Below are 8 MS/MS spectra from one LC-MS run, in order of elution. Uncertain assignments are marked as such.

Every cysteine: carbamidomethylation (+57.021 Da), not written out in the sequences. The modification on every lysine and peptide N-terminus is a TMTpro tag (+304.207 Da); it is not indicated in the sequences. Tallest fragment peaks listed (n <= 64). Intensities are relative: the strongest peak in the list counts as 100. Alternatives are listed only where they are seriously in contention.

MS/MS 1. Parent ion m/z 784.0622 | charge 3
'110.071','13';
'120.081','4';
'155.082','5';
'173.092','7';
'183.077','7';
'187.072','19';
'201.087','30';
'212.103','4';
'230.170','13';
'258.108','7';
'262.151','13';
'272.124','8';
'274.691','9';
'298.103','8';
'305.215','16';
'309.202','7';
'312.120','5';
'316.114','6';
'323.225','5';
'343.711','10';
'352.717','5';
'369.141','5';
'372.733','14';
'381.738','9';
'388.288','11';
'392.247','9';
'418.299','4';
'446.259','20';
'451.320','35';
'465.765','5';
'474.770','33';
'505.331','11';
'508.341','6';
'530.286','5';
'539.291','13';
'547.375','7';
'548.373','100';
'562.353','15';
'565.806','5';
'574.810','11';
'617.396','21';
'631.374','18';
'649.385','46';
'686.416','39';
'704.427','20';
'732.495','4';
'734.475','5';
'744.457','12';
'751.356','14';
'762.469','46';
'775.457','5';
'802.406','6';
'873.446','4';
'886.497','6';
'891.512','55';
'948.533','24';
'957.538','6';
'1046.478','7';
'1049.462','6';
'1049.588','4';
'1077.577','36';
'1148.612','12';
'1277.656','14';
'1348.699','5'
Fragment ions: 548.37 [y2] | 891.51 [b6] | 762.47 [b5] | 649.39 [b4] | 1077.58 [b8] | 451.32 [y1] | 201.09 [int EA] | 948.53 [b7] | 617.40 [y3-98] | 704.43 [y4-98] | 187.07 [int EG] | 631.37 [b4-18] | 305.22 [cleaved tag] | 562.35 [b3] | 1277.66 [b10] | 1148.61 [b9] | 744.46 [b5-18] | 505.33 [b2] | 392.25 [b1] | 274.69 [y2(2+)] | 298.10 [int EGE-18] | 272.12 [int AEA] | 309.20 [y3-98(2+)] | 183.08 [int EA-18] | 258.11 [int GEA] | 173.09 [int EA-28] | 802.41 [y4] | 316.11 [int EGE] | 352.72 [y4-98(2+)] | 1348.70 [b11] | 734.48 [a5] | 775.46 [y5-98] | 873.45 [y5] | 1049.59 [a8]
Top hit: SLGSLEGEAEAEASS(ph)PK, near certain
Modifications: phosphorylation on S15
Calculated monoisotopic mass: 2349.1598 Da
Observed mass: 2349.165 Da
Residues whose order the peaks leave open: S14-S15

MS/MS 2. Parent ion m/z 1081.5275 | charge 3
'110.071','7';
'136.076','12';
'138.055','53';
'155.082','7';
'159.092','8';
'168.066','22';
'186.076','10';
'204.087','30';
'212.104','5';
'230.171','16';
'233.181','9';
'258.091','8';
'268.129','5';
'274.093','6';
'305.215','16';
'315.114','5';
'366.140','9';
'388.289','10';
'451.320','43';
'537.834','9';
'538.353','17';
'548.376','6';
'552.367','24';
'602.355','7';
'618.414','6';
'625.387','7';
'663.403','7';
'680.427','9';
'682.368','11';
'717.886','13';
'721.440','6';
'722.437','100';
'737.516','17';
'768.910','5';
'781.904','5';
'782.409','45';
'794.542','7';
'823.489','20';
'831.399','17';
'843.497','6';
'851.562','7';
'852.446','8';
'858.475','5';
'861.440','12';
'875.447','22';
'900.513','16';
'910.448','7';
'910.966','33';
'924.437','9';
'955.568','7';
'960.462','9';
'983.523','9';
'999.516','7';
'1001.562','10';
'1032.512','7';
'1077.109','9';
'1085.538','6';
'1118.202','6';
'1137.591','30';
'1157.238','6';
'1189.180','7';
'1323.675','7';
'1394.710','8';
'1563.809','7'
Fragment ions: 722.44 [y4] | 782.41 [b10-98(2+)] | 451.32 [y1] | 910.97 [b12-98(2+)] | 1137.59 [y8] | 875.45 [b11-98(2+)] | 823.49 [y5] | 737.52 [b1] | 538.35 [y2] | 831.40 [b10(2+)] | 305.22 [cleaved tag] | 717.89 [b9-98(2+)] | 682.37 [b8-98(2+)] | 983.52 [y6] | 537.83 [b6-98(2+)] | 924.44 [b11(2+)] | 1394.71 [y10] | 159.09 [imm(W)] | 258.09 [int PC] | 1323.68 [y9] | 1032.51 [b14-98(2+)] | 851.56 [b3] | 1563.81 [b10-98] | 794.54 [b2] | 602.36 [b7-98(2+)] | 625.39 [y3] | 155.08 [int GP] | 315.11 [int GPC] | 212.10 [int GGP]
Top hit: KGGPGS(ph)ECAEWAWGPCTPSSK picked at isotope +1, near certain
Modifications: phosphorylation on S6
Calculated monoisotopic mass: 3240.5555 Da
Observed mass: 3241.561 Da (M+1 peak)
Residues whose order the peaks leave open: P4-E10, G14-P15

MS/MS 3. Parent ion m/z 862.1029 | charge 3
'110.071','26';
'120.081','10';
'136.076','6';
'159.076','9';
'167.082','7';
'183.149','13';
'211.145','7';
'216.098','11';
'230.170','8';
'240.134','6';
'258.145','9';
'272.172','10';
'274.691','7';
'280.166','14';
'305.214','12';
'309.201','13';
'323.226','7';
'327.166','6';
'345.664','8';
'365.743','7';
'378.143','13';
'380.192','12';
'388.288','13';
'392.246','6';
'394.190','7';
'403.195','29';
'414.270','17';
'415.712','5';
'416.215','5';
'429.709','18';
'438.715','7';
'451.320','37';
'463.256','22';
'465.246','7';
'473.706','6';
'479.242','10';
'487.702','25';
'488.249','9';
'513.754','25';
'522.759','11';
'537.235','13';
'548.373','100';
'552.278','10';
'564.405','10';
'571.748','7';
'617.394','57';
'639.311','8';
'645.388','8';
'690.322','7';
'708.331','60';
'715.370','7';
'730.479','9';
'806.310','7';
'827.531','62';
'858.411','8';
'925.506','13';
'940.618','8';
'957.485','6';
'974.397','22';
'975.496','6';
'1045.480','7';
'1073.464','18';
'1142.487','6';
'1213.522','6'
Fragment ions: 548.37 [y2] | 827.53 [y5-98] | 708.33 [b4-98] | 617.39 [y3-98] | 451.32 [y1] | 463.26 [y5(2+)] | 974.40 [b6] | 1073.46 [b7] | 414.27 [y5-98(2+)] | 309.20 [y3-98(2+)] | 378.14 [int PLS(ph)] | 925.51 [y5] | 183.15 [int LP-28] | 305.21 [cleaved tag] | 216.10 [int SQ] | 552.28 [b2] | 730.48 [y4-98] | 258.15 [int AVS] | 159.08 [int SA] | 639.31 [b3] | 940.62 [y6-98] | 365.74 [y4-98(2+)] | 715.37 [y3] | 806.31 [b4] | 274.69 [y2(2+)] | 211.15 [int LP] | 1213.52 [b9-18] | 975.50 [b7-98] | 1142.49 [b8-18] | 392.25 [b1] | 240.13 [int AVS-18]
Top hit: SCSS(ph)PAVSAVSQLPLS(ph)PK picked at isotope +1, very likely
Modifications: phosphorylation on S4 and phosphorylation on S16
Calculated monoisotopic mass: 2582.2714 Da
Observed mass: 2583.287 Da (M+1 peak)
Residues whose order the peaks leave open: P5-A6, S8-L13, P14-L15

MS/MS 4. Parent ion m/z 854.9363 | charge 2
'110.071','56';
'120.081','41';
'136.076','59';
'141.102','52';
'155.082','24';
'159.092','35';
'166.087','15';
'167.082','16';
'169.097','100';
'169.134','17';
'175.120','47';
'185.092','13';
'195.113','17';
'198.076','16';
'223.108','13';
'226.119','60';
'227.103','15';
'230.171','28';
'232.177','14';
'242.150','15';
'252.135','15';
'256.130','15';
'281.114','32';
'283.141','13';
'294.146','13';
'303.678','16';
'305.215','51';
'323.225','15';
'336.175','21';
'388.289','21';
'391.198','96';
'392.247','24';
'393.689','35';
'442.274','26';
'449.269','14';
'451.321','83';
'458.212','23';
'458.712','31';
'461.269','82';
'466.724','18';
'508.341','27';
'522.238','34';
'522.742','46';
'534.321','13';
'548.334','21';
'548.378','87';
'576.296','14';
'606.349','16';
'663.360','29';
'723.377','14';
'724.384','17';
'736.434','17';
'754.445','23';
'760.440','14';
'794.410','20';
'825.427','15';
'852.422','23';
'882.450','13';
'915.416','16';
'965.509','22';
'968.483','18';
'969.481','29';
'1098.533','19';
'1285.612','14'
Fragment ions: 391.20 [y4] | 461.27 [b2-98] | 305.22 [cleaved tag] | 120.08 [imm(F)] | 392.25 [b1] | 754.45 [b5-98] | 852.42 [b5] | 965.51 [b6] | 166.09 [y1] | 294.15 [y3] | 223.11 [y2]
Top hit: SS(ph)PPVLQGPAPAGF, near certain
Modifications: phosphorylation on S2
Calculated monoisotopic mass: 1707.8558 Da
Observed mass: 1707.858 Da
Residues whose order the peaks leave open: S2-V5, Q7-A10

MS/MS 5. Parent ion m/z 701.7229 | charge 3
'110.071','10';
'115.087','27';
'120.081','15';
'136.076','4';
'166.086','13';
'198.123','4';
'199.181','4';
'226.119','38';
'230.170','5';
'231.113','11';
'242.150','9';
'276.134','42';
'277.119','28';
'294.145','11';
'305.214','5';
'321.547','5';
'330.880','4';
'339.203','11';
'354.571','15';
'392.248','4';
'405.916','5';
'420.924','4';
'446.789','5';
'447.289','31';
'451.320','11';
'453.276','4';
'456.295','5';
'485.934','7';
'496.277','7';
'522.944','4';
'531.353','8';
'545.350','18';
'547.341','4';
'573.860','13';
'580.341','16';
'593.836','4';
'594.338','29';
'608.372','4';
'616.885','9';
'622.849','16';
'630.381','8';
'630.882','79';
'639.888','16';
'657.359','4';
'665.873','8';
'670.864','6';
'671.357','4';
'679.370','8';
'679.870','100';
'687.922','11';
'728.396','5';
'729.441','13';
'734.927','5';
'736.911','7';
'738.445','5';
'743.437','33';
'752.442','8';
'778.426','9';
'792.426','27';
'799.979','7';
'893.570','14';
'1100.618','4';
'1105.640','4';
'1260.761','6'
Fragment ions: 679.87 [b7(2+)] | 630.88 [b7-98(2+)] | 276.13 [y2-18] | 226.12 [int PQ] | 743.44 [b9-98(2+)] | 447.29 [b3-98(2+)] | 594.34 [b5(2+)] | 277.12 [y2-17] | 792.43 [b9(2+)] | 545.35 [b5-98(2+)] | 622.85 [b6(2+)] | 120.08 [imm(F)] | 893.57 [b3-98] | 573.86 [b6-98(2+)] | 166.09 [y1] | 339.20 [int PQL] | 294.15 [y2] | 242.15 [int QL] | 799.98 [b10-98(2+)] | 496.28 [b3(2+)] | 1260.76 [b7-98] | 670.86 [b7-18(2+)] | 305.21 [cleaved tag] | 728.40 [b8(2+)] | 392.25 [b1] | 671.36 [b7-17(2+)] | 198.12 [int PQ-28]
Top hit: SKS(ph)PVGNPQLIQF, near certain
Modifications: phosphorylation on S3
Calculated monoisotopic mass: 2102.1422 Da
Observed mass: 2102.147 Da
Residues whose order the peaks leave open: K2-S3, P4-V5

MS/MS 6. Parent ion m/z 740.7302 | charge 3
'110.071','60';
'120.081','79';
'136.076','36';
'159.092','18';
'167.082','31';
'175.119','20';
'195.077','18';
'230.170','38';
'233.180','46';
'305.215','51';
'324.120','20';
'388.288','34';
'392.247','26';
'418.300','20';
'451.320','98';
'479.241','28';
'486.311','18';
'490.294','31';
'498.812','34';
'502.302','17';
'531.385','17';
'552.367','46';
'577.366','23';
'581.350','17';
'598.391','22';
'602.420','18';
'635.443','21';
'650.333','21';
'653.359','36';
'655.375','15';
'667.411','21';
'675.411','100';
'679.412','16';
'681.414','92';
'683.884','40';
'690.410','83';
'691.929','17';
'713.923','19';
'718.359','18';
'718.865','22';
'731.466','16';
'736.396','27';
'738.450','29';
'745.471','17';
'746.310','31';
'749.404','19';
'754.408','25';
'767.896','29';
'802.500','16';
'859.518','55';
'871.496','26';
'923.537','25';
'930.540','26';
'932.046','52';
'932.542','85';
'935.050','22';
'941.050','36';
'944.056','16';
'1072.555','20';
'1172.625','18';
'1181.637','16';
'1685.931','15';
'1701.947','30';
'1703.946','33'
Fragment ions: 451.32 [y1] | 859.52 [b6] | 305.22 [cleaved tag] | 552.37 [y2] | 738.45 [y3] | 418.30 [b1] | 159.09 [imm(W)] | 602.42 [b3] | 531.39 [b2] | 802.50 [b5] | 731.47 [b4]
Top hit: LLAEAGMPS(ph)PEWTK picked at isotope +2, very likely
Modifications: phosphorylation on S9
Calculated monoisotopic mass: 2217.1402 Da
Observed mass: 2219.169 Da (M+2 peak)
Residues whose order the peaks leave open: M7-E11

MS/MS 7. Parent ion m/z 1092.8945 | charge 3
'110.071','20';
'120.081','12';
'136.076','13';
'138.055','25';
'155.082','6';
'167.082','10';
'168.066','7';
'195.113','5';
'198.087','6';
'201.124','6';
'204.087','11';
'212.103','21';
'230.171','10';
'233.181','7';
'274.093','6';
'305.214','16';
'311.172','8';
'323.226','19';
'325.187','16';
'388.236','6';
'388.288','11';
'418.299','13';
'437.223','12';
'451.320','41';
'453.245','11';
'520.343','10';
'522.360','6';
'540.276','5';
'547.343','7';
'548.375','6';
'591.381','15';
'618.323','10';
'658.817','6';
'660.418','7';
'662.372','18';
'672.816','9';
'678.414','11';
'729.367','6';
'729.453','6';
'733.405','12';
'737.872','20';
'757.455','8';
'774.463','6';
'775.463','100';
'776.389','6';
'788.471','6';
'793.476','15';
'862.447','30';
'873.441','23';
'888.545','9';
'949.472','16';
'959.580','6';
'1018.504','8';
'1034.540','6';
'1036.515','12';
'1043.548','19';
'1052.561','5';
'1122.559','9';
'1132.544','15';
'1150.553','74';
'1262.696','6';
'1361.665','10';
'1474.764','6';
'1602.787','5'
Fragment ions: 775.46 [y5-98] | 1150.55 [b8] | 451.32 [y1] | 862.45 [b5] | 873.44 [y5] | 212.10 [int NP] | 662.37 [b3] | 305.21 [cleaved tag] | 949.47 [b6] | 325.19 [int PNL] | 591.38 [y3-98] | 1132.54 [b8-18] | 418.30 [b1] | 733.41 [b4] | 1036.52 [b7] | 437.22 [y5(2+)] | 678.41 [y4-98] | 453.25 [int PNLQ] | 618.32 [y2] | 1361.67 [b10] | 520.34 [y2-98] | 888.55 [y6-98] | 1122.56 [a8] | 1018.50 [b7-18] | 547.34 [b2] | 388.24 [y5-98(2+)] | 776.39 [y4] | 1262.70 [y10-98] | 959.58 [y7-98] | 201.12 [int SL] | 1602.79 [b12] | 540.28 [int PNLQS]
Top hit: LEDAESSNPNLQSLLSTDALPSAS(ph)K picked at isotope +1, near certain
Modifications: phosphorylation on S24
Calculated monoisotopic mass: 3274.6467 Da
Observed mass: 3275.662 Da (M+1 peak)
Residues whose order the peaks leave open: P9-N10, L11-Q12, S13-L20, S22-A23

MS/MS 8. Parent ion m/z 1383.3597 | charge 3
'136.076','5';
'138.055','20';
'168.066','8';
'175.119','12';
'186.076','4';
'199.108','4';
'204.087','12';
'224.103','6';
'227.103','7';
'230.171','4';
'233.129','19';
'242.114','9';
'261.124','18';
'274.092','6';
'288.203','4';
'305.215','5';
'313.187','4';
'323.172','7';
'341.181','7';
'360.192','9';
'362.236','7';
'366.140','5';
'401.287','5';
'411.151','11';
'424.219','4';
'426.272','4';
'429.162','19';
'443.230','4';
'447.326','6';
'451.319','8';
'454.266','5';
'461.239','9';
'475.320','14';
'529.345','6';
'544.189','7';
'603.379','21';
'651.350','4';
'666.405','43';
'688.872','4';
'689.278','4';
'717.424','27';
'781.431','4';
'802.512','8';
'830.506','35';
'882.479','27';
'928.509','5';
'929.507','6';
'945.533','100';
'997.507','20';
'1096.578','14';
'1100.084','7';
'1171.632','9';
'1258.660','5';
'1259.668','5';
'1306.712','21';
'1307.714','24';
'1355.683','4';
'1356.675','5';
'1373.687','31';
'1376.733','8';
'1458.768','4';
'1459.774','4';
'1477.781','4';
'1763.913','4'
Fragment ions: 945.53 [b6] | 666.41 [y5] | 830.51 [b5] | 1373.69 [b10] | 882.48 [y7] | 717.42 [b4] | 1307.71 [y11 M+1] | 603.38 [b3] | 1306.71 [y11] | 997.51 [y8] | 429.16 [int DPES] | 233.13 [int PY-28] | 261.12 [int PY] | 475.32 [b2] | 1096.58 [y9] | 175.12 [y1] | 461.24 [int PYVT] | 360.19 [int PYV] | 242.11 [int PGS] | 1171.63 [b8] | 802.51 [a5] | 362.24 [b1] | 227.10 [int PE] | 341.18 [int PGSV] | 224.10 [int PGS-18] | 529.35 [y4] | 929.51 [b6-17 M+1] | 447.33 [a2] | 928.51 [b6-17] | 1259.67 [b9 M+1] | 401.29 [y3] | 136.08 [imm(Y)] | 1258.66 [b9] | 305.22 [cleaved tag] | 1356.68 [b10-18 M+1] | 454.27 [int PGSVL] | 781.43 [y6] | 288.20 [y2] | 689.28 [int PESDPY] | 1355.68 [b10-18] | 199.11 [int TP]
Top hit: GIQNIDPESDPYVTPGSVLGGTATS(ph)PIVDTDHQLLR picked at isotope +1, toss-up; GIQNIDPESDPYVT(ph)PGSVLGGTATSPIVDTDHQLLR picked at isotope +1, long shot; GIQNIDPESDPYVTPGS(ph)VLGGTATSPIVDTDHQLLR picked at isotope +1, long shot; GIQNIDPESDPY(ph)VTPGSVLGGTATSPIVDTDHQLLR picked at isotope +1, long shot
These differ only in where the modification sits.
Observed mass: 4147.057 Da (M+1 peak)

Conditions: Source organism: Homo sapiens. The study asks how 3D spheroid culture, which mimics malignant peritoneal effusion, changes the proteome and phosphoproteome of high grade endometrial carcinoma cells, and whether the kinase MAPK14 (p38a) is needed for these changes. Wild type and MAPK14 knockout HEC-50B cells were grown as 2D monolayers or 3D spheroids for 12 days in biological triplicate, then TMTpro 16plex labelled and pooled. These runs are the phosphopeptide-enriched fractions of the pooled plex. The peptides result from digestion with trypsin. Setup: Orbitrap Exploris 480, HCD.